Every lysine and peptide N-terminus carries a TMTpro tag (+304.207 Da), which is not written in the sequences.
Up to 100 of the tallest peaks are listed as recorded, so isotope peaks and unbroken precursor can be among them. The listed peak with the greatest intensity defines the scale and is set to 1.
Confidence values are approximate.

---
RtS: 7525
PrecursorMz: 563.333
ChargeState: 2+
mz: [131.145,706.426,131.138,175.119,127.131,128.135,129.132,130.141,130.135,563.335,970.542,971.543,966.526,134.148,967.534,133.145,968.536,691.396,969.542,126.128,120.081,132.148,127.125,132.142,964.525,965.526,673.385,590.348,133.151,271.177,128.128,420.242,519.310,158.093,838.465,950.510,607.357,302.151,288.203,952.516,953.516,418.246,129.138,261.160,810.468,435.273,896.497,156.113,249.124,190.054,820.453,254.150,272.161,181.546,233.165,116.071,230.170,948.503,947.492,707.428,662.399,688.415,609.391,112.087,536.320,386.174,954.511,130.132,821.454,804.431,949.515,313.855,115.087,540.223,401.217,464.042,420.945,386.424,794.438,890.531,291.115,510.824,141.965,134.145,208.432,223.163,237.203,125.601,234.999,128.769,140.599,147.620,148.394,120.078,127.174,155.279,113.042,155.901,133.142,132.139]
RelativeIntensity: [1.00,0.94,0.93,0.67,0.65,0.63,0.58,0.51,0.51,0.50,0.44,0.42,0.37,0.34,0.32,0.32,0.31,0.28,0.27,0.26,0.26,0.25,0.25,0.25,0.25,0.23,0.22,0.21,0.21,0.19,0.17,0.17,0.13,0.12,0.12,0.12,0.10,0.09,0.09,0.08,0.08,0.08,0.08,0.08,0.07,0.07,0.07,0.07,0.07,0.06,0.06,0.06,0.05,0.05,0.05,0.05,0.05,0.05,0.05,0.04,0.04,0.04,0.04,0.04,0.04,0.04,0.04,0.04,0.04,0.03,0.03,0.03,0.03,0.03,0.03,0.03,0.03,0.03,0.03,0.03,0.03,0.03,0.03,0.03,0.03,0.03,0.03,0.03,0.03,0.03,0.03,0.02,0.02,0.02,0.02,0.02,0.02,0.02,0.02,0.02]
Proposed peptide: DVATFLR
Estimated probability: 0.99
Other candidates: none
Calculated monoisotopic mass: 1124.6514 Da; Share of listed intensity explained: 73%; Bonds covered: 6 of 6; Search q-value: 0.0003; Measured neutral mass: 1124.651 Da
Annotated peaks:
ion	m/z
imm R-NH3	112.09
imm F	120.08
tag reporter	126.13
tag reporter	127.13
tag reporter	127.13
tag reporter	128.13
tag reporter	128.14
tag reporter	129.13
tag reporter	129.14
tag reporter	130.13
tag reporter	130.14
tag reporter	130.14
tag reporter	131.14
tag reporter	131.15
tag reporter	132.14
tag reporter	132.14
tag reporter	132.15
tag reporter	133.14
tag reporter	133.15
tag reporter	133.15
tag reporter	134.15
tag reporter	134.15
y(1)-NH3	158.09
y(1)	175.12
FL-CO internal	233.17
TF internal	249.12
VAT-H2O internal	254.15
FL internal	261.16
y(2)-NH3	271.18
VAT internal	272.16
y(2)	288.20
y(3)-NH3	418.25
b(1)	420.24
y(3)	435.27
b(2)	519.31
y(4)	536.32
prec++	563.34
b(3)	590.35
y(5)	607.36
b(4)-H2O	673.39
y(6)-H2O	688.42
b(4)	691.40
y(6)	706.43
y(6) isotope	707.43
a(5)	810.47
b(5)-H2O	820.45
b(5)-H2O isotope	821.45
b(5)	838.47

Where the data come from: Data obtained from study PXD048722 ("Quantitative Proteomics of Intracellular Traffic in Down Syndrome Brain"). The sample derives from Mus musculus. The study asks whether chronic fluoxetine treatment in young adulthood changes the synaptic proteome of the cerebral cortex in the Ts65Dn Down syndrome mouse model compared with euploid littermates. Male trisomic and euploid mice received fluoxetine or water from 28 to 88 days of age (4 per group), and synaptic fractions were compared by multiplexed quantitative proteomics. Enzymatic digestion was performed using trypsin. The spectra were recorded on Orbitrap Fusion.